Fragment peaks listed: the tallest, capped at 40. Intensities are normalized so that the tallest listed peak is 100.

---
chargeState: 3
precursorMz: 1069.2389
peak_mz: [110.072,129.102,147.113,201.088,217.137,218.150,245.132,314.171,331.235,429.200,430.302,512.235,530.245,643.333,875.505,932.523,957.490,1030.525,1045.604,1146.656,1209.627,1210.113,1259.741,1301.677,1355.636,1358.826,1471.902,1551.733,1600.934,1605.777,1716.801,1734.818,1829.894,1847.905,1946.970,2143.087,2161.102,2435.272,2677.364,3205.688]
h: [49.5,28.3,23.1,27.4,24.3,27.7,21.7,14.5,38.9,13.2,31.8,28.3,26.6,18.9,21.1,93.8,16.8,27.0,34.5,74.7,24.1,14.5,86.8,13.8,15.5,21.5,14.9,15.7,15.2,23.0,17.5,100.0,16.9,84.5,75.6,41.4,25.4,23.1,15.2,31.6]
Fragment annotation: 147.11 = y_1 | 218.15 = y_2 | 331.24 = y_3 | 430.30 = y_4 | 875.51 = y_8 | 932.52 = y_9 | 1045.60 = y_10 | 1146.66 = y_11 | 1259.74 = y_12 | 1471.90 = y_14 | 1600.93 = y_15 | 2435.27 = y_23 | 201.09 = b_2 | 314.17 = b_3 | 429.20 = b_4 | 530.25 = b_5 | 643.33 = b_6 | 957.49 = b_9 | 1355.64 = b_13 | 1605.78 = b_15 | 1734.82 = b_16 | 1847.91 = b_17 | 1946.97 = b_18 | 1030.53 = b_19 2+ | 2161.10 = b_20 | 1209.63 = b_23 2+ | 2677.36 = b_25 | 129.10 = y_1-H2O | 512.24 = b_5-H2O | 1716.80 = b_16-H2O | 1829.89 = b_17-H2O | 2143.09 = b_20-H2O | 3205.69 = parent | 110.07 = imm H
First choice: EAIDTLKGEGPEDLHELVLTLGSQMVVLAK (99%)
Mods: none; Share of listed intensity explained: 92%; Order taken from the database: E1-A2, G8-E9, G10-D13, L14-H15, Q24-M25

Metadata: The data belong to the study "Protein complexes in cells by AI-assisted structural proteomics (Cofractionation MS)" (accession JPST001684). The biological material was derived from Bacillus subtilis subsp. subtilis str. 168. Experimental condition: strain: 168. Protein digestion was performed with trypsin. Tandem mass spectra were obtained on Q Exactive.